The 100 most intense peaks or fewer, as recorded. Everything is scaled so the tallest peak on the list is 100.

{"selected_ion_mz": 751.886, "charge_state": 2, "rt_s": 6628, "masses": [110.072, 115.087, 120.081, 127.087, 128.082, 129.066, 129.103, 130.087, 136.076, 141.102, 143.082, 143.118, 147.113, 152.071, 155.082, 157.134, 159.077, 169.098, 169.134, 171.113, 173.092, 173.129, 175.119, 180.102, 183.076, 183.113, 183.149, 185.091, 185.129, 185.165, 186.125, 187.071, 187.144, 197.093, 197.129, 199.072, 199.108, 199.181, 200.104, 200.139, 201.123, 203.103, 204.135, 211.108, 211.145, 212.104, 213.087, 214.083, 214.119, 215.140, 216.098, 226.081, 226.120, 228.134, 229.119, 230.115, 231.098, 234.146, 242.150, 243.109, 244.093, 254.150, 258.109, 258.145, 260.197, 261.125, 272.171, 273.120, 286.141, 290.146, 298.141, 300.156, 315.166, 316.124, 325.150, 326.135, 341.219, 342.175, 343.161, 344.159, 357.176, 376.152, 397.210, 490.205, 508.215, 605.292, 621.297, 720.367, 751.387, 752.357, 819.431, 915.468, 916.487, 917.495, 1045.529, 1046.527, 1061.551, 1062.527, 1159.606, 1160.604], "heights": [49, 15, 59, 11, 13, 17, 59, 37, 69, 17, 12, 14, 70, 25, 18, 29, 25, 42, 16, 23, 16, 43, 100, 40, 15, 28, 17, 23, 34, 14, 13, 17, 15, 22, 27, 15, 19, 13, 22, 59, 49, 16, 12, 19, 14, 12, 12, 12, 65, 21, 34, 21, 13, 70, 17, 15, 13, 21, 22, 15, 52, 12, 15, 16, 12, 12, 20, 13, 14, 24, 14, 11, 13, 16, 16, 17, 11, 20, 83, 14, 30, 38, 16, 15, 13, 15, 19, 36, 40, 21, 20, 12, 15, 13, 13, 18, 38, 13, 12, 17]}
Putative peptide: VNEVNQVVLW(diox)DR
How sure: probable
Modified residues: dioxidation on W10
Theoretical neutral mass: 1501.7525 Da
Matched intensity: 21%
Cleavages seen: 8 of 11
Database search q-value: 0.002
Measured neutral mass: 1501.757 Da
Order not shown by the fragments: V1-N2, V4-Q6
Interpreted peaks:
y1: 175.12
y2: 290.15
y3: 508.22
y4: 621.30
y5: 720.37
y6: 819.43
y9: 1160.60
b2: 214.12
b3: 343.16
y2-NH3: 273.12
y3-H2O: 490.21
b2-NH3: 197.09
b3-H2O: 325.15
b3-NH3: 326.14
a2: 186.13
a3: 315.17
int VNQ: 342.18

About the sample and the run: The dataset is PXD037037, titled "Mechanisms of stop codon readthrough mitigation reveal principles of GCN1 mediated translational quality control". Organisms in this study: Caenorhabditis elegans and Homo sapiens. The proteins underwent trypsin digestion. Setup: Q Exactive HF, HCD.